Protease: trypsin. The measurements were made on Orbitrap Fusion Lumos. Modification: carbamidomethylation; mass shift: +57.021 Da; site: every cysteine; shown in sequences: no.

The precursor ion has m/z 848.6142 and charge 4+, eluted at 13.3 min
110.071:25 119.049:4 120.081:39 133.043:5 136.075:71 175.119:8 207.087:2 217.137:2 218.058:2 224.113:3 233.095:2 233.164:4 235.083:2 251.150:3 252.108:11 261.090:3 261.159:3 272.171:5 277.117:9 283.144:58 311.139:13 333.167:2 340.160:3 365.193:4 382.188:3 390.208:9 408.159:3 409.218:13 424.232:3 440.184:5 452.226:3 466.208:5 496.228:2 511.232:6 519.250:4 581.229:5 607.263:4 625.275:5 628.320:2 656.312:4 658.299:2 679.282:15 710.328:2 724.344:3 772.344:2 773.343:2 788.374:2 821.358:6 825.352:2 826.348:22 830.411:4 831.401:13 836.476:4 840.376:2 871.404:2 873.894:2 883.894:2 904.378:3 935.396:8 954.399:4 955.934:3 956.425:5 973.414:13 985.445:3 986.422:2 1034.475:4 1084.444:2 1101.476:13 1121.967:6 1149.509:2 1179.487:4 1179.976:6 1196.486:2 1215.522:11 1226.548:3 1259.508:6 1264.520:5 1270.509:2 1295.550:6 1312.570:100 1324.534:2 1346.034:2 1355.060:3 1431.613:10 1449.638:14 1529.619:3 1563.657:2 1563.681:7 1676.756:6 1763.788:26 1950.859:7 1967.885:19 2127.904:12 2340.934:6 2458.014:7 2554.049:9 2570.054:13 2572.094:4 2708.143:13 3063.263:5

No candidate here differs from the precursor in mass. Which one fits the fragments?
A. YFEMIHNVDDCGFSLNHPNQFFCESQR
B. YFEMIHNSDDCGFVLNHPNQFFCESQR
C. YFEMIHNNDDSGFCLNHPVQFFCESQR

Best fit: A
Series b and y, matched ions: 26 for A, 17 for B and 13 for C.

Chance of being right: 99%
Peak assignments: 110.071 = Imm-H, 120.081 = Imm-F, 133.043 = Imm-C(cam), 136.075 = Imm-Y, 175.119 = y1, 218.058 = CG internal, 224.113 = HN-CO internal, 233.095 = EM-CO internal, 251.150 = IH internal, 252.108 = HN internal, 261.090 = EM internal, 277.117 = FE internal, 283.144 = a2, 311.139 = b2, 340.160 = PNQ internal, 365.193 = IHN internal, 382.188 = MIH internal, 390.208 = y3, 408.159 = FEM internal, 440.184 = b3, 452.226 = SLNH internal, 511.232 = EMIH internal, 519.250 = y4, 679.282 = y5, 773.343 = y12-H2O 2+, 821.358 = b6, 826.348 = y6, 873.894 = y14-NH3 2+, 935.396 = b7, 955.934 = y15 2+, 973.414 = y7, 1034.475 = b8, 1084.444 = y8-NH3, 1101.476 = y8, 1121.967 = y18 2+, 1149.509 = b9, 1179.487 = y19 2+, 1215.522 = y9, 1264.520 = b10, 1295.550 = y10-NH3, 1312.570 = y10, 1431.613 = y11-H2O, 1449.638 = y11, 1563.681 = y12, 1676.756 = y13, 1763.788 = y14, 1950.859 = y16-NH3, 1967.885 = y16, 2127.904 = y17, 2340.934 = y19-NH3, 2554.049 = y21-NH3, 2708.143 = y22, 3063.263 = y25-H2O